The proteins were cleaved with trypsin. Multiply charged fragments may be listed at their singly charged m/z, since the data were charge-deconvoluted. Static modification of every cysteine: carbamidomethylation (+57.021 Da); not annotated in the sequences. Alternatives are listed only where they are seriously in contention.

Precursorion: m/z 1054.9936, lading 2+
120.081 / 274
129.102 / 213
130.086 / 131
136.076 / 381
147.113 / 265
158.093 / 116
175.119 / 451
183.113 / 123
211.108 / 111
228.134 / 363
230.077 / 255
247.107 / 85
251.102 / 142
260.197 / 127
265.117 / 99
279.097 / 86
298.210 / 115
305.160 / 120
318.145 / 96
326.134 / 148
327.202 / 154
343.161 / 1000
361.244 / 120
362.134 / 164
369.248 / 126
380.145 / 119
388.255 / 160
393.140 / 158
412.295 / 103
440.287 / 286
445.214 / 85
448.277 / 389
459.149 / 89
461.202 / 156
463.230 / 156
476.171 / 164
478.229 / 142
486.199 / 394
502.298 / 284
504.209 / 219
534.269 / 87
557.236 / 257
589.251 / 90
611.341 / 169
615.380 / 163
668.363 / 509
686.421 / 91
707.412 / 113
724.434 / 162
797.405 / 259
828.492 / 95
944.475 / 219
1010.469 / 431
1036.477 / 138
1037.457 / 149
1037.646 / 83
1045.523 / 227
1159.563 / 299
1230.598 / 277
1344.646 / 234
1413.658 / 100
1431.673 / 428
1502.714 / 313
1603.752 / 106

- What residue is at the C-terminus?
  The residue is lysine (K).

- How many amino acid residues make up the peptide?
  The peptide has 19 residues.

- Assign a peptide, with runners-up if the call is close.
  LNDYTASNANTFEGYSTIK
How sure: 99%

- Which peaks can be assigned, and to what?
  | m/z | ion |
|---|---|
| 120.081 | imm F |
| 129.102 | y1-H2O |
| 130.086 | y1-NH3 |
| 136.076 | imm Y |
| 147.113 | y1 |
| 211.108 | b2-NH3 |
| 228.134 | b2 |
| 230.077 | int(ND) |
| 247.107 | int(YT-H2O) |
| 251.102 | int(YS) |
| 260.197 | y2 |
| 265.117 | int(YT) |
| 279.097 | int(DY) |
| 326.134 | b3-NH3 |
| 343.161 | b3 |
| 361.244 | y3 |
| 362.134 | int(DYT-H2O) |
| 380.145 | int(DYT) |
| 393.140 | int(NDY) |
| 448.277 | y4 |
| 611.341 | y5 |
| 668.363 | y6 |
| 797.405 | y7 |
| 944.475 | y8 |
| 1045.523 | y9 |
| 1159.563 | y10 |
| 1230.598 | y11 |
| 1344.646 | y12 |
| 1413.658 | y13-H2O |
| 1431.673 | y13 |
| 1502.714 | y14 |
| 1603.752 | y15 |

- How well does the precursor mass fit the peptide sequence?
  Using the theoretical m/z of 1054.9922, one obtains an error of +1.3 ppm.

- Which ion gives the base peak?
  The peak at m/z 343.161 is b3: the first 3 residues (LND), charge 1+.

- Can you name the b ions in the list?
  b2 and b3.